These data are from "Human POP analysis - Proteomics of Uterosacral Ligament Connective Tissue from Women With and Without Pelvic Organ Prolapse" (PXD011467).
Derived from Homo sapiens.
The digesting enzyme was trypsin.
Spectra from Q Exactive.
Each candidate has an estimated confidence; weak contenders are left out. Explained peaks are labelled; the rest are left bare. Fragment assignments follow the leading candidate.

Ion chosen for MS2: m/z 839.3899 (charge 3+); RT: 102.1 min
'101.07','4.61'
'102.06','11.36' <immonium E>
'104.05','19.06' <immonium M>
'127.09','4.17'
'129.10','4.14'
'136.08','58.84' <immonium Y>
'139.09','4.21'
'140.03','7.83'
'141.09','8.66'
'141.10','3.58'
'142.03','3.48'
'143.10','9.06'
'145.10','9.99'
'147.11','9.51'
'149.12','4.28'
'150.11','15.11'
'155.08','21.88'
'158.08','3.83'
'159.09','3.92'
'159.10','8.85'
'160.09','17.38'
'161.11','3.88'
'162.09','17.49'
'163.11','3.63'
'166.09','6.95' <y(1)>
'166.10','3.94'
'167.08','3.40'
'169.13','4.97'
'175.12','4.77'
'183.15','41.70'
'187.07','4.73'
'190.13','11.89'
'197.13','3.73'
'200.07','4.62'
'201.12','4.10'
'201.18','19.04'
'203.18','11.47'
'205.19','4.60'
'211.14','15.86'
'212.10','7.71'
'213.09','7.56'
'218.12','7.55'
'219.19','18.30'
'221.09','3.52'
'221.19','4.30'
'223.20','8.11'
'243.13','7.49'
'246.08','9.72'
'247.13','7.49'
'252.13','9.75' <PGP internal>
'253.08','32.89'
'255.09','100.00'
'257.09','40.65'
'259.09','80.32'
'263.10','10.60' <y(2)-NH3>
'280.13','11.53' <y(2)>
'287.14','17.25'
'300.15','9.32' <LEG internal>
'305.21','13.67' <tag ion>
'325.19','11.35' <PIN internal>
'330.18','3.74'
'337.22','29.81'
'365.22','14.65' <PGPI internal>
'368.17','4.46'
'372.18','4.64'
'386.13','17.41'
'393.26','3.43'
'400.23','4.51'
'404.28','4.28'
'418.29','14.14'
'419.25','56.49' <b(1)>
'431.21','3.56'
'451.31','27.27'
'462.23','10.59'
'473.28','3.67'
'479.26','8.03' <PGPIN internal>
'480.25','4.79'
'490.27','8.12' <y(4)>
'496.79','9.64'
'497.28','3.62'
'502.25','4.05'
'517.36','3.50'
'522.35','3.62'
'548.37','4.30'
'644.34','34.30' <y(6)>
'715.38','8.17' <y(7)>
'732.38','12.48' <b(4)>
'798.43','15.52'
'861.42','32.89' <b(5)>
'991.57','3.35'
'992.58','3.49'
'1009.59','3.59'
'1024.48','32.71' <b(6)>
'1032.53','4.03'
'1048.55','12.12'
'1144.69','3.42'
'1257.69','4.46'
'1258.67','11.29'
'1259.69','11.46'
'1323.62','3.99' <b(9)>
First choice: [iTRAQ8plex]-NPTDEYLEGMMSEAPGPINF
Chance of being right: 0.99
Mods: an iTRAQ 8-plex tag on the N-terminus; Molecular formula: C103[13C]7H166N25[15N]O37S2; Calculated monoisotopic mass: 2515.1554 Da; Intensity explained: 29%; Bonds covered: 10 of 19; From protein: Myosin regulatory light polypeptide 9 (MYL9, P24844); Protein's organism: Homo sapiens; Measured neutral mass: 2515.148 Da; Specificity: one end was not made by the enzyme